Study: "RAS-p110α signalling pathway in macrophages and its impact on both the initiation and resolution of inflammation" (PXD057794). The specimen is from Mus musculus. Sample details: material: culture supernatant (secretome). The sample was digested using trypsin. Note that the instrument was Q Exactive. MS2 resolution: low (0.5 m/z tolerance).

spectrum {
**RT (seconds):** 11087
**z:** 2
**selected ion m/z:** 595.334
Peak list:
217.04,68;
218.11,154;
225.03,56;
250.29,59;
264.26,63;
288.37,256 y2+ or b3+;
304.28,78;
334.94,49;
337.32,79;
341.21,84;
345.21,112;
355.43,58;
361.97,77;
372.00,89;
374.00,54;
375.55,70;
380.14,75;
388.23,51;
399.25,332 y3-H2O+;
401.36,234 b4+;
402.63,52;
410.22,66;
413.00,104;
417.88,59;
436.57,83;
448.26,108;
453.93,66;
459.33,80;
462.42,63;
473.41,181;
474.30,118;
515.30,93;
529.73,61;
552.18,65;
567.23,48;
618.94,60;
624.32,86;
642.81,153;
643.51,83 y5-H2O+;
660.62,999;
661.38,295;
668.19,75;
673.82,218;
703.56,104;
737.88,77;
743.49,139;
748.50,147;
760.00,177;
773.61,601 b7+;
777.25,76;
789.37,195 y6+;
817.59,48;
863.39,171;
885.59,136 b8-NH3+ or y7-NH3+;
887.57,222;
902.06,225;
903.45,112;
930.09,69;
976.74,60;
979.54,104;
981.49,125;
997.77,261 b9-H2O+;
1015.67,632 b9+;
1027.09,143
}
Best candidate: SVTLKPM(+15.99)EIR (moderate, 80%)